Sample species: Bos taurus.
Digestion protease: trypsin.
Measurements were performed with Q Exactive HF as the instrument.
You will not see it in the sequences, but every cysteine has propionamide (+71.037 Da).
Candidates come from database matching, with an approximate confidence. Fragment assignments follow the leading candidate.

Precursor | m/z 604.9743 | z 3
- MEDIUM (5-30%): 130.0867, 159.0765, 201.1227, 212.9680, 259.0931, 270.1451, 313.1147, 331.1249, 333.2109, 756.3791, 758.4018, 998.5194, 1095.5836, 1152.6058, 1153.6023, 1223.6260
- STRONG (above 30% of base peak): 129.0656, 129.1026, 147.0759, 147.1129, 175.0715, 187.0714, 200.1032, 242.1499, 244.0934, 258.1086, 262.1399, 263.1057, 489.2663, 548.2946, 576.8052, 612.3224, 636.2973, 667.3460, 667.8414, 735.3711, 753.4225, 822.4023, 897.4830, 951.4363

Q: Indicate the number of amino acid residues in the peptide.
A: A total of 19 residues.

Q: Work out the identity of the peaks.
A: 147.1129 = y1 +K; 333.2109 = y3 +SV; 753.4225 = y7; 897.4830 = y9 +GS; 998.5194 = y10 +T; 1095.5836 = y11 +P; 548.2946 = y11^2; 1152.6058 = y12 +G; 576.8052 = y12^2; 1223.6260 = y13 +A; 612.3224 = y13^2; 175.0715 = b2 +SS; 129.1026 = y1-H2O; 130.0867 = y1-NH3; 667.3460 = y14-H2O^2; 667.8414 = y14-NH3^2; 244.0934 = b3-H2O; 331.1249 = b4-H2O; 147.0759 = a2; 129.0656 = int AG; 159.0765 = int TG; 200.1032 = int QA; 201.1227 = int SL; 242.1499 = int LQ; 1153.6023 = y12 M+1

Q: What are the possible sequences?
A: SSSSLQAGPTGSPSHVSVK - confident, 99%